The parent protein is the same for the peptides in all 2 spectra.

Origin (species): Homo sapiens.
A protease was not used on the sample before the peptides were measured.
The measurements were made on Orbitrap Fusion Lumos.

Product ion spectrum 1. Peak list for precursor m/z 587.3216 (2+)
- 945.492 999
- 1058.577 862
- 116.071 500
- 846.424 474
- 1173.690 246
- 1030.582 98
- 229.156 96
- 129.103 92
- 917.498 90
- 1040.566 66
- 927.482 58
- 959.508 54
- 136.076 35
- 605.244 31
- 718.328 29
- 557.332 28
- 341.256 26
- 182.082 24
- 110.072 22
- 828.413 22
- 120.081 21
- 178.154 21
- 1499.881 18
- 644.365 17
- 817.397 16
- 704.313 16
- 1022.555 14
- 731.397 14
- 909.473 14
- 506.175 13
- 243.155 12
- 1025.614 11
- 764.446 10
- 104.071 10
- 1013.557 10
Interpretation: KLVSESSDVLP (firm)
Assigned peaks:
116.071	y1
229.156	y2
341.256	b3
557.332	b5
644.365	b6
731.397	b7
828.413	b8-H2O
846.424	b8
917.498	a9
927.482	b9-H2O
945.492	b9
1030.582	a10
1040.566	b10-H2O
1058.577	b10

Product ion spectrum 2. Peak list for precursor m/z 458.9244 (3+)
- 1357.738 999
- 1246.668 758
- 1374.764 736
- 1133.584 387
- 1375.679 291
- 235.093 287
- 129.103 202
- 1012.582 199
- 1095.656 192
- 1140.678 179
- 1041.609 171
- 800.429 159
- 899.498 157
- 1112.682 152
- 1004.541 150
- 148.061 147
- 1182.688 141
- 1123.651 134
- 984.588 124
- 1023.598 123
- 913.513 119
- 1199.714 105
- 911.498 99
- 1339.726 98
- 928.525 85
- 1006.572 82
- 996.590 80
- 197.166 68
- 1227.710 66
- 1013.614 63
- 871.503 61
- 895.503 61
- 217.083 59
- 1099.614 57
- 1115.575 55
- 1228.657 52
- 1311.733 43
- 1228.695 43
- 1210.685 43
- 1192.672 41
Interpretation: KIETRDGKLVSE (firm)
Assigned peaks:
148.061	y1
217.083	y2-H2O
235.093	y2
800.429	b7
911.498	b8-NH3
928.525	b8
1004.541	y9
1013.614	a9
1023.598	b9-H2O
1041.609	b9
1112.682	a10
1115.575	y10-H2O
1123.651	b10-NH3
1133.584	y10
1140.678	b10
1199.714	a11
1210.685	b11-NH3
1227.710	b11
1228.657	y11-H2O
1246.668	y11
1374.764	prec

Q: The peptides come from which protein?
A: Keratin, type II cytoskeletal 8 (KRT8, P05787).

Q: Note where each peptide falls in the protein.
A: KIETRDGKLVSE (465-476), KLVSESSDVLP (472-482).

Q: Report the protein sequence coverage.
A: 18 out of 483 residues (4%).